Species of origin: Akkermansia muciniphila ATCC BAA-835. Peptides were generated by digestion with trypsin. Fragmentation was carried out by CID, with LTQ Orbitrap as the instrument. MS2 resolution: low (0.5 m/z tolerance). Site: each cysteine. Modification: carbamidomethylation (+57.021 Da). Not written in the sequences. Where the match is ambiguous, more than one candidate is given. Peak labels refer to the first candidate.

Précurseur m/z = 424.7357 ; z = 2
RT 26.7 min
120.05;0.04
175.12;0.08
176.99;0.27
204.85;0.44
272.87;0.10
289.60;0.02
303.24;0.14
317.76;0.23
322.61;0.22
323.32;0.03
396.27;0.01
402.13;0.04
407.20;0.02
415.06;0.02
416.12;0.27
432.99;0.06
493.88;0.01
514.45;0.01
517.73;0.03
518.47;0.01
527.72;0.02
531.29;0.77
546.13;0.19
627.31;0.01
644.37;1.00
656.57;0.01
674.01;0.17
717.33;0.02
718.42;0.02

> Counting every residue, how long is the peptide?
7 amino acid residues.

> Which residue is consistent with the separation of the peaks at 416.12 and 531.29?
The observed gap, 115.17, agrees with the residue mass of aspartate (D), 115.03.

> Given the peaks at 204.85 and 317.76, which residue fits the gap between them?
It works out to 112.91, which fits leucine or isoleucine (L/I) (residue mass 113.08).

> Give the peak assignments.
175.12 is y1, 303.24 is y2, 416.12 is y3, 531.29 is y4, 644.37 is y5, 322.61 is y5 2+, 204.85 is b2, 317.76 is b3, 432.99 is b4, 546.13 is b5, 674.01 is b6, 176.99 is a2, 120.05 is imm(F)

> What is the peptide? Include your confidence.
  GFIDIQR [0.99]

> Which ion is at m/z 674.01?
m/z: 674.01 | Ion: b6 | Description: the first 6 residues (GFIDIQ), charge 1+